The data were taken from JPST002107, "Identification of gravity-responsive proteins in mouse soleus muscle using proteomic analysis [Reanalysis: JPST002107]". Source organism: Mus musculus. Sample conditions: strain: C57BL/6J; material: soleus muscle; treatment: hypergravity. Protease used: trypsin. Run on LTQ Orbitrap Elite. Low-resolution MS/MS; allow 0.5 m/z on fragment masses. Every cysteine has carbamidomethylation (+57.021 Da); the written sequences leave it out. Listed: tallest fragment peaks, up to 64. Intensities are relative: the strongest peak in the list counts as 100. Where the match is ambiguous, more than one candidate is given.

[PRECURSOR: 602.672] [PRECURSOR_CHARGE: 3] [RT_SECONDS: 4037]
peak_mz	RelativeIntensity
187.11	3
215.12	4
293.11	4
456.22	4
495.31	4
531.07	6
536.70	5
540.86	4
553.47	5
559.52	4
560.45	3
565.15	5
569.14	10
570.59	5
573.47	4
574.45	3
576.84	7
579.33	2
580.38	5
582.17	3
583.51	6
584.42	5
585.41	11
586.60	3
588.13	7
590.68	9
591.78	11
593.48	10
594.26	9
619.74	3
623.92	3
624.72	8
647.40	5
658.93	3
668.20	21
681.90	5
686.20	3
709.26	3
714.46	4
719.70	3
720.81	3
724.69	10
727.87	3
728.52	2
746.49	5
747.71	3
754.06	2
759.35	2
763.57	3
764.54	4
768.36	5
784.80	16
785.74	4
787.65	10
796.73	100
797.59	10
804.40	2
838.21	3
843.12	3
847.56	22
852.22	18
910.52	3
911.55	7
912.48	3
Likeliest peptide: no reliable match
Observed mass: 1804.994 Da